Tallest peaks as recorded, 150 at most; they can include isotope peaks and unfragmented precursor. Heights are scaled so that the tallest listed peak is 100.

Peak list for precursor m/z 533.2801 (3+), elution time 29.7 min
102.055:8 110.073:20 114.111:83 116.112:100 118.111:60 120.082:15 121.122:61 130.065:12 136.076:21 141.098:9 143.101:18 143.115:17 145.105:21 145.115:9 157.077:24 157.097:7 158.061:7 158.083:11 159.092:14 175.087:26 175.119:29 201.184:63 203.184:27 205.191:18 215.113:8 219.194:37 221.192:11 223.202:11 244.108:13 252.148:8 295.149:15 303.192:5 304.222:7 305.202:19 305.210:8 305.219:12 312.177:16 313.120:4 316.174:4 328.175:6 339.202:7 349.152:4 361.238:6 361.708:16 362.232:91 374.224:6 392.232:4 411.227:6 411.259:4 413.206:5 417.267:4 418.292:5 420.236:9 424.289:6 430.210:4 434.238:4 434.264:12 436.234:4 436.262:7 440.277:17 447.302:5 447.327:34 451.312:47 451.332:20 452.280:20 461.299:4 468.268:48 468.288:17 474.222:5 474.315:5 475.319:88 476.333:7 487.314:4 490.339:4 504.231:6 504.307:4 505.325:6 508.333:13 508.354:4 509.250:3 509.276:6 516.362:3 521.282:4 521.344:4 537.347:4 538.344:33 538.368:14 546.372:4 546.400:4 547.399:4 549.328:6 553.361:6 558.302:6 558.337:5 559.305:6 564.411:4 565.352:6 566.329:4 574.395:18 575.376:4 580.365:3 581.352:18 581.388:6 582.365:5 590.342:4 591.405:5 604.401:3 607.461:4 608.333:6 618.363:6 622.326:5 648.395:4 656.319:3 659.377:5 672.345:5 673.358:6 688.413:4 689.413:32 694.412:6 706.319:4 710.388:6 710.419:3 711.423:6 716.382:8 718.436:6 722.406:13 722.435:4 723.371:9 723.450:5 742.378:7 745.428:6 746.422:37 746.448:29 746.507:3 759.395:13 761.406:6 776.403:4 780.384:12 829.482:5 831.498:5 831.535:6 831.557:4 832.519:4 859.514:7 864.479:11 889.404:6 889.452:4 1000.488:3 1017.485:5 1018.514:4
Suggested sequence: (itraq8)-YLEESNFVHR
Estimated probability: 98%
Modified residues: an iTRAQ 8-plex tag on the N-terminus
Calculated monoisotopic mass: 1596.8203 Da
Precursor error: -1.1 ppm
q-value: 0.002
Organism: Felis catus
Neutral mass: 1596.818 Da
Order not fixed by the main ion series: F7-V8
Peak labels: 175.119 y1, 312.177 y2, 558.302 y4, 672.345 y5, 759.395 y6, 1017.485 y8, 468.268 b1, 581.352 b2, 710.388 b3, 295.149 y2-NH3, 328.175 y5-NH3^2+, 440.277 a1, 553.361 a2, 102.055 immonium E, 110.073 immonium H, 136.076 immonium Y, 305.210 intact tag, 114.111 tag reporter, 116.112 tag reporter, 118.111 tag reporter, 121.122 tag reporter

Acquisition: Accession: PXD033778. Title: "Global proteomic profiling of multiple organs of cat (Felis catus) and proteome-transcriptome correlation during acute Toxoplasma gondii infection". The analysed material came from Felis catus. Sample conditions: time: 7 days post-infection. Proteolytic enzyme: trypsin. The data come from TripleTOF 5600.